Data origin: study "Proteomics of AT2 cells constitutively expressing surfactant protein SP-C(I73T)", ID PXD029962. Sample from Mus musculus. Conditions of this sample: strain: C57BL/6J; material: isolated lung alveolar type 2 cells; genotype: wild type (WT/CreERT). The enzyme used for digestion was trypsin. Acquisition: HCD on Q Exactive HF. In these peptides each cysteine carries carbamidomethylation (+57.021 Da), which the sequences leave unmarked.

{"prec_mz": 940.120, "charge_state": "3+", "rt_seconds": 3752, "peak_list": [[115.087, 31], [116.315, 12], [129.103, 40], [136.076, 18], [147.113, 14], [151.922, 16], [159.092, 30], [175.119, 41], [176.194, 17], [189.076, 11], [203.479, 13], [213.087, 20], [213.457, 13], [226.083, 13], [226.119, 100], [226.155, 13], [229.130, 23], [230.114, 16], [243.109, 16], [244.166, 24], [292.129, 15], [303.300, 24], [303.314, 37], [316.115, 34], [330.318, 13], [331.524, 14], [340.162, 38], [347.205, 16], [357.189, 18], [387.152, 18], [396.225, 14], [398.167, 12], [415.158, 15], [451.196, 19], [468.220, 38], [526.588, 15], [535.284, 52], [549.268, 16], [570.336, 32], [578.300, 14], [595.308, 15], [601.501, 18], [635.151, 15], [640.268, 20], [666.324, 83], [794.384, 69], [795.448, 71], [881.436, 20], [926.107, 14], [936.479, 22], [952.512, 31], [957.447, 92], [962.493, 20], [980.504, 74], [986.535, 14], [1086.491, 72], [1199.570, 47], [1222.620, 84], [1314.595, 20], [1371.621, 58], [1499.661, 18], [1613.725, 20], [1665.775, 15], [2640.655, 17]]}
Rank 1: KTTTYTQGVPQNQGDLEYQMSTTAR
Certainty: 99%
Elemental formula: C118H188N34O44S | Calculated mass: 2817.3239 Da | Cleavages seen: 14 of 24 | Stretches of unproven order: K1-Y5, T6-G8, P10-Q11, N12-Q13, S21-T22, T23-A24
Peak assignments:
* 136.076 = imm(Y)
* 175.119 = y1
* 226.119 = int. PQ
* 229.130 = y2-NH3
* 230.114 = int. TQ
* 243.109 = int. QN
* 292.129 = int. YQ
* 340.162 = int. PQN
* 347.205 = y3
* 415.158 = int. NQGD
* 468.220 = int. PQNQ
* 535.284 = y5
* 595.308 = b5
* 640.268 = int. PQNQGD
* 666.324 = y6
* 794.384 = y7
* 881.436 = b8
* 952.512 = a9
* 957.447 = y8
* 962.493 = b9-H2O
* 980.504 = b9
* 1086.491 = y9
* 1199.570 = y10
* 1314.595 = y11
* 1371.621 = y12
* 1613.725 = y14